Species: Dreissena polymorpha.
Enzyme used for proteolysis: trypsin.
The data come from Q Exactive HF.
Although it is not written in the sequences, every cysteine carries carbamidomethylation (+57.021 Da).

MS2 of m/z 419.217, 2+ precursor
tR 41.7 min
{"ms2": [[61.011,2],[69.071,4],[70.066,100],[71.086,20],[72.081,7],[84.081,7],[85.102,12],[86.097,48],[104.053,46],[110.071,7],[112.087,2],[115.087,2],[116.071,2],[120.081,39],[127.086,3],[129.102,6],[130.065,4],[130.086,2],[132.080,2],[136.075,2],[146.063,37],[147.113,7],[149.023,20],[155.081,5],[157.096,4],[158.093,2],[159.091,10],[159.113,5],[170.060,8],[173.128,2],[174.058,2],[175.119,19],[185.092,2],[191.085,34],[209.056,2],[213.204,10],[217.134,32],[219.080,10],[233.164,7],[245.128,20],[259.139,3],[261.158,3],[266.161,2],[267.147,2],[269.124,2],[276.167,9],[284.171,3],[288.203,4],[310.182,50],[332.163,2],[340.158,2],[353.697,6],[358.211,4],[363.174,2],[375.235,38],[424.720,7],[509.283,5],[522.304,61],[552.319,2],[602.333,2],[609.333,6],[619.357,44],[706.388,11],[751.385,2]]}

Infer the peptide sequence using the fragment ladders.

At charge 2+, a precursor m/z of 419.217 gives a neutral mass of 836.419 Da.

The y-ion series, read from the C-terminus, with a start of 19.018 (water plus a proton):
y1 175.119: +156.101 = R
y2 276.167: +101.048 = T
y3 375.235: +99.068 = V
y4 522.304: +147.069 = F
y5 619.357: +97.053 = P
y6 706.388: +87.031 = S
The gap from the last y ion to the whole peptide (MH+) is 131.04, which corresponds to M

Match: MSPFVTR, calculated mass 836.421 Da.

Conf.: 0.98
Identified fragments: immonium P at 70.07; immonium V at 72.08; immonium M at 104.05; immonium R-17 at 112.09; immonium F at 120.08; internal SP-28 at 157.10; y1-17 at 158.09; y1 at 175.12; internal SP at 185.09; a2 at 191.09; internal PF-28 at 217.13; b2 at 219.08; internal PF at 245.13; y2-17 at 259.14; y2 at 276.17; y5(2+) at 310.18; internal SPF at 332.16; y6(2+) at 353.70; y3-17 at 358.21; y3 at 375.24; y4 at 522.30; y5-17 at 602.33; y5 at 619.36; y6 at 706.39